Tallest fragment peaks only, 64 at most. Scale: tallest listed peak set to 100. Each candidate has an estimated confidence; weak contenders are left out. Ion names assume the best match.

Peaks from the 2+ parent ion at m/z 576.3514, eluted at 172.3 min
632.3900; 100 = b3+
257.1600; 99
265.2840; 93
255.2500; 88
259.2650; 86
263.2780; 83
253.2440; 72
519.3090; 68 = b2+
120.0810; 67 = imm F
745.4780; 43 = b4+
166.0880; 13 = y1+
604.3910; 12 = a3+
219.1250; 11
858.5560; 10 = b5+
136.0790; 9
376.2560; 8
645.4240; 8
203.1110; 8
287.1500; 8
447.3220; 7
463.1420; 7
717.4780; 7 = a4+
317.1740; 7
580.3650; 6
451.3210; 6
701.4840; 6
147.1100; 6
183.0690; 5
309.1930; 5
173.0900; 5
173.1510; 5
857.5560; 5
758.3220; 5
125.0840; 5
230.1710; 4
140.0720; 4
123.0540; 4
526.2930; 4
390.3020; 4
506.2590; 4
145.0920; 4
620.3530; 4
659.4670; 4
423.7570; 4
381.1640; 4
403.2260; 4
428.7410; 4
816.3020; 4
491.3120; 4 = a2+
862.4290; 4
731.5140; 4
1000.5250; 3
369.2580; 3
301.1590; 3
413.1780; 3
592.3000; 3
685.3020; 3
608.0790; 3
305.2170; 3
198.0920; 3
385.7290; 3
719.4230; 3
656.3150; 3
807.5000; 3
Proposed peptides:
1) [TMTpro]-VDLLLQF	fairly confident, 95%
Calculated mass: 1150.6923 Da; Mass error: -3.5 ppm; Explained intensity: 30%; Cleavages seen: 5 of 6; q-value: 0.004; Specificity: one end was not made by the enzyme

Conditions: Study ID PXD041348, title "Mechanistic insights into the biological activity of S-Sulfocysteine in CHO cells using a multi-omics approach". Organism of origin: Cricetulus griseus. Proteins were subjected to digestion with trypsin. Mass spectrometer: timsTOF Pro.